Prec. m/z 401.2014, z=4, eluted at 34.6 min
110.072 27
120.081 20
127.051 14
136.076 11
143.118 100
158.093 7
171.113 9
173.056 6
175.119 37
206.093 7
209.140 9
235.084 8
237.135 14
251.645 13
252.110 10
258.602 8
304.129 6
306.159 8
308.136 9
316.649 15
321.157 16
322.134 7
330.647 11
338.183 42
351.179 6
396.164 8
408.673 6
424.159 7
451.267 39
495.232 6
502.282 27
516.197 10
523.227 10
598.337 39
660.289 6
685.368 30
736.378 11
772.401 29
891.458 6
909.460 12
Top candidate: GLGDNHVHSSFIYR [99%]
PTMs: none
Formula: C71H104N22O21
Mass error: +1.2 ppm
Matched intensity: 71%
Measured neutral mass: 1600.776 Da
Peak identities:
- 110.072: immonium H
- 120.081: immonium F
- 136.076: immonium Y
- 143.118: a2
- 158.093: y1-17
- 171.113: b2
- 173.056: int GD
- 175.119: y1
- 209.140: int HV-28
- 237.135: int HV
- 252.110: int NH
- 321.157: y2-17
- 338.183: y2
- 351.179: int NHV
- 424.159: int GDNH
- 451.267: y3
- 598.337: y4
- 685.368: y5
- 772.401: y6
- 891.458: y7-18
- 909.460: y7

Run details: Material from Homo sapiens was analysed. Ions fragmented via HCD.